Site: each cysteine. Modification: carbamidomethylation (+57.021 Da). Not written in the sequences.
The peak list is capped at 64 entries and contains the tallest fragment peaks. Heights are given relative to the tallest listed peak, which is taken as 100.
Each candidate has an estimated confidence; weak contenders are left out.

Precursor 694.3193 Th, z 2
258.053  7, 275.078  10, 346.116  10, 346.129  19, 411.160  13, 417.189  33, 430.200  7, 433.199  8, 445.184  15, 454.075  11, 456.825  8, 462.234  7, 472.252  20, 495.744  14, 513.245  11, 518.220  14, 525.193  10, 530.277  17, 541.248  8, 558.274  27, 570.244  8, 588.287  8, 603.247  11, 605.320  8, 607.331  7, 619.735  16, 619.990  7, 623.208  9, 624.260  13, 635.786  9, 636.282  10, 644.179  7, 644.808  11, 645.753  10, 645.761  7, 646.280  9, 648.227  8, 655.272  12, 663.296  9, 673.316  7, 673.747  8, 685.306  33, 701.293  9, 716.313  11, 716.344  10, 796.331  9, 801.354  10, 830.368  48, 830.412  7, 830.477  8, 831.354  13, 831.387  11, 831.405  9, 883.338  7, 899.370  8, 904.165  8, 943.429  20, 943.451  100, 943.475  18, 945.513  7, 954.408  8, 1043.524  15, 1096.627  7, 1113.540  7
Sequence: CNAVINEDPNNK
Match confidence: almost certain, 99%
PTMs: only the fixed ones; Calculated monoisotopic mass: 1386.6198 Da; Mass error: +3.1 ppm; Cleavages seen: 7 of 11; Protein: Kinesin-like protein KIF1A (KIF1A, Q12756); Taxon: Homo sapiens; Residues whose order the peaks leave open: C1-N2, P9-K12
Ion assignments: 472.252 y4; 716.313 y6; 830.368 y7; 943.451 y8; 1113.540 y10; 275.078 b2; 346.116 b3; 445.184 b4; 558.274 b5; 801.354 b7; 570.244 y5-NH3; 513.245 y9-NH3++; 258.053 b2-NH3; 541.248 b5-NH3; 899.370 b8-NH3; 417.189 a4; 685.306 p-H2O++

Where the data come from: The biological material was derived from Homo sapiens. Experimental condition: strain: HEK293T; material: cell lysate; extract: TiO2 phosphopeptide enrichment; genotype: GFP only (control). Proteins were digested with trypsin.